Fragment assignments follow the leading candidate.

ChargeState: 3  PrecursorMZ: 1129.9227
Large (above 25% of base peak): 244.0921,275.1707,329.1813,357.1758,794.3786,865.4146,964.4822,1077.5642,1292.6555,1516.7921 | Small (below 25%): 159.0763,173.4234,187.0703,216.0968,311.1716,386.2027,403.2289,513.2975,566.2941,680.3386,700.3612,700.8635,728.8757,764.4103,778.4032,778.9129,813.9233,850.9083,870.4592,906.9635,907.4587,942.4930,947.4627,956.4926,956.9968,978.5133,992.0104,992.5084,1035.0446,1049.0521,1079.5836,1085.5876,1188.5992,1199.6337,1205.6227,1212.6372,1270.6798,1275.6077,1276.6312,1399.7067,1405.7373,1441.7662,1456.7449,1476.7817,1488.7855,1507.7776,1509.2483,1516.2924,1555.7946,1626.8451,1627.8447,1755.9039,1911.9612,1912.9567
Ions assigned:
mz,ion
275.17,y3
403.23,y4
566.29,y5
680.34,y6
794.38,y7
865.41,y8
964.48,y9
1077.56,y10
1205.62,y11
1292.66,y12
1405.74,y13
1476.78,y14
1516.29,y28++
187.07,b2
244.09,b3
357.18,b4
1199.63,b11
1441.77,b13
1555.79,b14
778.40,b14++
1626.85,b15
813.92,b15++
1755.90,b16
906.96,b17++
1911.96,b18
956.49,b18++
992.01,b19++
1212.64,b23++
386.20,y4-NH3
947.46,y9-NH3
1188.60,y11-NH3
1507.78,y28-NH3++
1627.84,y31-H2O++
159.08,a2
216.10,a3
329.18,a4
907.46,b17++ M+1
957.00,b18++ M+1
992.51,b19++ M+1
1912.96,b18 M+1
Putative peptide: DAGIPTFLIDREINAEGVAISQIVANNYQGAK
Assignment confidence: 0.99
Runners-up: none in contention
PTMs: none | Chemical formula: C149H239N41O49 | Calculated mass: 3386.7470 Da | Error: -0.2 ppm | Explained intensity: 76% | Bonds covered: 21 of 31 | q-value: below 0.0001 | Protein's organism: Enterocloster hominis

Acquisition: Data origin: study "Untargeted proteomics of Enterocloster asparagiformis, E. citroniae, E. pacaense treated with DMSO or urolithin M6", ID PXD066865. Sample details: material: cell lysate; treatment: vehicle (DMSO); time: 4 h. Protease for the digest: trypsin. The instrument was Orbitrap Fusion.